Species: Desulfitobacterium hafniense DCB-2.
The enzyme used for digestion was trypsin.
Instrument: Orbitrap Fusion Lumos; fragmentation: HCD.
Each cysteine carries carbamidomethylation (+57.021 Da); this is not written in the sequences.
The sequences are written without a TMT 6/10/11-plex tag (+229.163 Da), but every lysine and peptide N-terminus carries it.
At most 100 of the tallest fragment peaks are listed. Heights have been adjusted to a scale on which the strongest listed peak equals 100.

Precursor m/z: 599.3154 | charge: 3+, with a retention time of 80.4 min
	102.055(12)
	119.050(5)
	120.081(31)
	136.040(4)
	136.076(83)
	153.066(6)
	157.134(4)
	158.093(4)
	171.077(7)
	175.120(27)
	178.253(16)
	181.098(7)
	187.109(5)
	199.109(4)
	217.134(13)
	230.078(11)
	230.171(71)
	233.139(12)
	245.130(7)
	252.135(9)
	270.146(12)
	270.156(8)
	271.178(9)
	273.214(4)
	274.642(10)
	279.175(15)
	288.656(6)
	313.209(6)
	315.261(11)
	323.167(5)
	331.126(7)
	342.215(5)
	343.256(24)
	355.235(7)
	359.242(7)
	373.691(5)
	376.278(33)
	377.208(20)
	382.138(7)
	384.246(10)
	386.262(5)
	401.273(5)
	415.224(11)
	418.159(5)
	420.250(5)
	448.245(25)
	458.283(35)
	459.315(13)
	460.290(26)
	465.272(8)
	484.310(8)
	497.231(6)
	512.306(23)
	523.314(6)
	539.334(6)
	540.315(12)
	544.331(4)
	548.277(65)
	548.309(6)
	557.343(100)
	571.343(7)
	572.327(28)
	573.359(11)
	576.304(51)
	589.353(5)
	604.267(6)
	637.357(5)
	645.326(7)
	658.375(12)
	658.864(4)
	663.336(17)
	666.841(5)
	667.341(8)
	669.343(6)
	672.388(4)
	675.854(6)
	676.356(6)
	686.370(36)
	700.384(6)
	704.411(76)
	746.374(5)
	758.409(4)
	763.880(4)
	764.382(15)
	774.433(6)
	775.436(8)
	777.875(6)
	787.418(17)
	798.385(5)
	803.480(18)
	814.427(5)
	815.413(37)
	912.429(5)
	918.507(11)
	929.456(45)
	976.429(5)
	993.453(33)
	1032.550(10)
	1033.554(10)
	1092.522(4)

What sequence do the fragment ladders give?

The precursor has m/z 599.3154 and charge 3+, which gives a neutral mass of 1794.924 Da.

y series (read from the C-terminus; start 19.018, water plus a proton):
y1 175.120: +156.102 = R
y3 359.242: +184.122 = a gap that may be A + L/I (this step gives no order)
y4 460.290: +101.048 = T
y5 557.343: +97.053 = P
y6 704.411: +147.068 = F
y7 803.480: +99.069 = V
y8 918.507: +115.027 = D
y9 1032.550: +114.043 = N
Remainder from the last y ion to MH+: 763.38 = residues left unassigned

b series, reading in from the N-terminus, initial value a proton (1.007):
b1 377.208: +376.201 = M(+15.99) with the terminal +229.16
b2 448.245: +71.037 = A
b3 576.304: +128.059 = Q
b4 663.336: +87.032 = S
b5 764.382: +101.046 = T
b7 993.453: +229.071 = a gap that may be D + N (this step gives no order)
b8 1092.522: +99.069 = V

That gives M(ox)AQSTNDVFPT(184.122 Da)R; these steps do not settle the rest.

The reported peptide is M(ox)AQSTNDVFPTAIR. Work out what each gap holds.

184.122: AI, 184.121 by calculation
Total: 1794.914 Da calculated, 1794.924 Da from the precursor.

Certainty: almost certain, 99%
Identified fragments: 120.081 -> imm(F); 158.093 -> y1-NH3; 175.120 -> y1; 230.171 -> whole tag; 252.135 -> PTA-H2O internal; 270.146 -> PTA internal; 271.178 -> y2-NH3; 279.175 -> y5^2+; 331.126 -> TND internal; 342.215 -> y3-NH3; 359.242 -> y3; 377.208 -> b1; 384.246 -> b2-CH4SO; 418.159 -> STND internal; 420.250 -> a2; 448.245 -> b2; 460.290 -> y4; 512.306 -> b3-CH4SO; 539.334 -> y5-H2O; 540.315 -> y5-NH3; 548.309 -> a3; 557.343 -> y5; 576.304 -> b3; 645.326 -> b4-H2O; 663.336 -> b4; 700.384 -> b5-CH4SO; 704.411 -> y6; 746.374 -> b5-H2O; 764.382 -> b5; 803.480 -> y7; 814.427 -> b6-CH4SO; 918.507 -> y8; 929.456 -> b7-CH4SO; 976.429 -> b7-NH3; 993.453 -> b7; 1032.550 -> y9; 1033.554 -> y9 isotope; 1092.522 -> b8